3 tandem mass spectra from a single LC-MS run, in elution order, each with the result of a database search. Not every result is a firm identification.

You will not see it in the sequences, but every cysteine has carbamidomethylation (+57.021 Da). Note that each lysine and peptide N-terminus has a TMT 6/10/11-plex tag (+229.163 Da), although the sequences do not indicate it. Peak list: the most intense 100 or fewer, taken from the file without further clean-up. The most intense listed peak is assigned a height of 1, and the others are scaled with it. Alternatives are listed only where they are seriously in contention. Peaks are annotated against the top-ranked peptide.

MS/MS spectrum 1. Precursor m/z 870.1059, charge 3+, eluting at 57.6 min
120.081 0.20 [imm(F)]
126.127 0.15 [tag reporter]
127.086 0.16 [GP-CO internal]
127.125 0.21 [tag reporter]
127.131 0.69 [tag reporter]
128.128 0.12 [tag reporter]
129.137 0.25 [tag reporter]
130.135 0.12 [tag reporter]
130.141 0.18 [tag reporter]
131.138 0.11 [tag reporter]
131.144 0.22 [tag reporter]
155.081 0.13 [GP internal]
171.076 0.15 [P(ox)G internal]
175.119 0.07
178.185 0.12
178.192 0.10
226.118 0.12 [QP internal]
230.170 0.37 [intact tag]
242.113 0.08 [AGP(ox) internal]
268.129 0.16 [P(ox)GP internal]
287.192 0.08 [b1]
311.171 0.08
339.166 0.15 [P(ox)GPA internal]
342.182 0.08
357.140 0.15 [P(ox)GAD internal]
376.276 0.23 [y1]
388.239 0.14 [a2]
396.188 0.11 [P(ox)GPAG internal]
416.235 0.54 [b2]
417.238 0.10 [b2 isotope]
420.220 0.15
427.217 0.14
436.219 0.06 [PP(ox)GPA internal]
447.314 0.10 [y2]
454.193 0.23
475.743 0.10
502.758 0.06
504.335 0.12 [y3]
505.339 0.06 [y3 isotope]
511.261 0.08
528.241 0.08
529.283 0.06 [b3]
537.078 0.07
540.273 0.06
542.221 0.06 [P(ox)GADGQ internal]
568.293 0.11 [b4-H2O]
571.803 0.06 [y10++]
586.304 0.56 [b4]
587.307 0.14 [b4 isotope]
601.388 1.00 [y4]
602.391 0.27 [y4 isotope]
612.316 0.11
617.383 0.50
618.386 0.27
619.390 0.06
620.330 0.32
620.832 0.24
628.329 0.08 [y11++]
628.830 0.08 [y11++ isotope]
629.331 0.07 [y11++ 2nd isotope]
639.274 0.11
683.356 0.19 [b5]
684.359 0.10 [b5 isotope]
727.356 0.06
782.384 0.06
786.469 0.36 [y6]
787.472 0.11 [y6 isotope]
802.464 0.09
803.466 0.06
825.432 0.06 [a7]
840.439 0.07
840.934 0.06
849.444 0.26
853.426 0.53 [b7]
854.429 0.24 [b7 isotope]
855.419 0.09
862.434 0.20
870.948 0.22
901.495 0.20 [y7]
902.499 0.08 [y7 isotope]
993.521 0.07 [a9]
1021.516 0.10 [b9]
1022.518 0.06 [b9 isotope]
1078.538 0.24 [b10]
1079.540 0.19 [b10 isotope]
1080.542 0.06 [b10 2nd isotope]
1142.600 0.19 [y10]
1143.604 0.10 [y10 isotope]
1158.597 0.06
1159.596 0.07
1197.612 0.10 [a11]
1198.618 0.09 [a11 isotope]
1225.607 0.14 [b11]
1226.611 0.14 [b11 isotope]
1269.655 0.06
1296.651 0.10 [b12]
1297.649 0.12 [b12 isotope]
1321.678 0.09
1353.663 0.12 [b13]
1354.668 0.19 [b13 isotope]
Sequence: GEP(ox)GPP(ox)GPAGFAGP(ox)P(ox)GADGQPGAK 0.75

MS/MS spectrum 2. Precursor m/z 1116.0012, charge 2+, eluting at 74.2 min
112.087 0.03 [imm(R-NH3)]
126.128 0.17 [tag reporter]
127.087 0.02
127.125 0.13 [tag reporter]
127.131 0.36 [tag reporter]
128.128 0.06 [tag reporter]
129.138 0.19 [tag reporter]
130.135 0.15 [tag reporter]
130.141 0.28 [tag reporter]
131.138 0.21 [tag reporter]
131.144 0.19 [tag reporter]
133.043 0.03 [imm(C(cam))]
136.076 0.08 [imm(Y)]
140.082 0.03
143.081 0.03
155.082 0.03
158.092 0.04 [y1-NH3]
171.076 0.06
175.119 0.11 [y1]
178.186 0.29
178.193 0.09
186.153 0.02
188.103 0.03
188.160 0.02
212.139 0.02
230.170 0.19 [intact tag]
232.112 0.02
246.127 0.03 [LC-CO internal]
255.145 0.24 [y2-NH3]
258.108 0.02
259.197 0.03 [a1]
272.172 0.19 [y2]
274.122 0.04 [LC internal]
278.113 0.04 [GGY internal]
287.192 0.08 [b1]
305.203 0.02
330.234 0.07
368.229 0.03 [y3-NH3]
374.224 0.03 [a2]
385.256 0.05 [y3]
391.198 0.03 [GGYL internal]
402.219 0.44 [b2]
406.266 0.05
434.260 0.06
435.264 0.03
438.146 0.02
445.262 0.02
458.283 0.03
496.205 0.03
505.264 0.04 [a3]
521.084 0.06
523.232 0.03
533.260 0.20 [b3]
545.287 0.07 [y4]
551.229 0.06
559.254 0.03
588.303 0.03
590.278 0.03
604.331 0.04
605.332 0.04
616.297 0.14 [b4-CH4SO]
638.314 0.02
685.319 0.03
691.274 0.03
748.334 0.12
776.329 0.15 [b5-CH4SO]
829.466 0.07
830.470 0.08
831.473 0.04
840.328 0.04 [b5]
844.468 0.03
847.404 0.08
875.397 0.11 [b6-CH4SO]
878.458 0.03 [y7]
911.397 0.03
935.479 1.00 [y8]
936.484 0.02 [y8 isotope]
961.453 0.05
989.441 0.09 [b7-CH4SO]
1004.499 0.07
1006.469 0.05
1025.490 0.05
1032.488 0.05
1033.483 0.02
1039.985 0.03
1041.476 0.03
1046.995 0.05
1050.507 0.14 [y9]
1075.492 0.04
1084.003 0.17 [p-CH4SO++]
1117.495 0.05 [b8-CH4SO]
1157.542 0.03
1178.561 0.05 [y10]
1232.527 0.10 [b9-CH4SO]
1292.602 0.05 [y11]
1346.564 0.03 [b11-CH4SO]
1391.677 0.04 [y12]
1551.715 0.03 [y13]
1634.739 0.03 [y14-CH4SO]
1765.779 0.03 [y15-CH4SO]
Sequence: GDMM(ox)CVNQN(deam)GGYLCIPR 0.99
Calculated monoisotopic mass: 2229.9842 Da; Precursor mass error: +1.6 ppm

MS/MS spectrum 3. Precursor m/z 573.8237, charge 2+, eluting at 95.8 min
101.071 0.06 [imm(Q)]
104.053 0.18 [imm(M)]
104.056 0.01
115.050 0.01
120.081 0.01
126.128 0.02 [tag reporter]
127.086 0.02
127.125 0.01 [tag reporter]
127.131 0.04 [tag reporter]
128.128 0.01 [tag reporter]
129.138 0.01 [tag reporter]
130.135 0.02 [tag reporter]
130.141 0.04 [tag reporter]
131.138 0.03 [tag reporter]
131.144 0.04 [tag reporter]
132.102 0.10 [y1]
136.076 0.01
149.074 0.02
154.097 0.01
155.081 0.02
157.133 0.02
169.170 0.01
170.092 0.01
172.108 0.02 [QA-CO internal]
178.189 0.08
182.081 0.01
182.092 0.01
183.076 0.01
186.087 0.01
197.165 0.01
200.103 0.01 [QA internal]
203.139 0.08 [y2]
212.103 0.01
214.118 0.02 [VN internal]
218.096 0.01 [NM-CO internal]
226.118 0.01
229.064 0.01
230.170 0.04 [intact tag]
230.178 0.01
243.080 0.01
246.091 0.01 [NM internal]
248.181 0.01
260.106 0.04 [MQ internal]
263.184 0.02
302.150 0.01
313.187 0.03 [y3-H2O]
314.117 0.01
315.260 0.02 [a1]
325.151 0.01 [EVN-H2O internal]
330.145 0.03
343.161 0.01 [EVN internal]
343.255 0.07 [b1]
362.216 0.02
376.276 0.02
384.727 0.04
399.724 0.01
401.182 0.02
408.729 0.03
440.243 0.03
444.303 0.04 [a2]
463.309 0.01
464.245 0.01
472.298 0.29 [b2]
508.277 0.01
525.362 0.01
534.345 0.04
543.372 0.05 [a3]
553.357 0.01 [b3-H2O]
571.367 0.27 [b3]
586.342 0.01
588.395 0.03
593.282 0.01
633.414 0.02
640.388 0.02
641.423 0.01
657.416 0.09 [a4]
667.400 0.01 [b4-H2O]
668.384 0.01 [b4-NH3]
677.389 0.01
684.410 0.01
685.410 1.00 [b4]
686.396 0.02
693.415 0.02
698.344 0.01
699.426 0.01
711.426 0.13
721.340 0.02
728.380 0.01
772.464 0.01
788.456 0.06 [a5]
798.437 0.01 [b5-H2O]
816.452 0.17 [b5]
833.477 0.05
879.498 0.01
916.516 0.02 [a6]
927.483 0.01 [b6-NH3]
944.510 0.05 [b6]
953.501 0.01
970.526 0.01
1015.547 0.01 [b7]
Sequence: LEVNMQAL 0.99
Calculated monoisotopic mass: 1145.6317 Da; Precursor mass error: +1.0 ppm

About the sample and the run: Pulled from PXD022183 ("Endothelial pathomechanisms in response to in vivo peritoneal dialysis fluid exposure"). Sampled organism(s): Homo sapiens. The study examines how exposure to conventional glucose-based peritoneal dialysis fluid changes the proteome of peritoneal vascular endothelium. Omental arterioles were micro-dissected from biopsies of children on peritoneal dialysis and of age-matched controls with normal renal function, then compared by TMT multiplexed proteomics; a parallel in vitro endothelial cell model tested dialysis fluid with and without alanyl-glutamine. Protein cleavage by trypsin. Fragmentation by HCD; spectra measured on Q Exactive.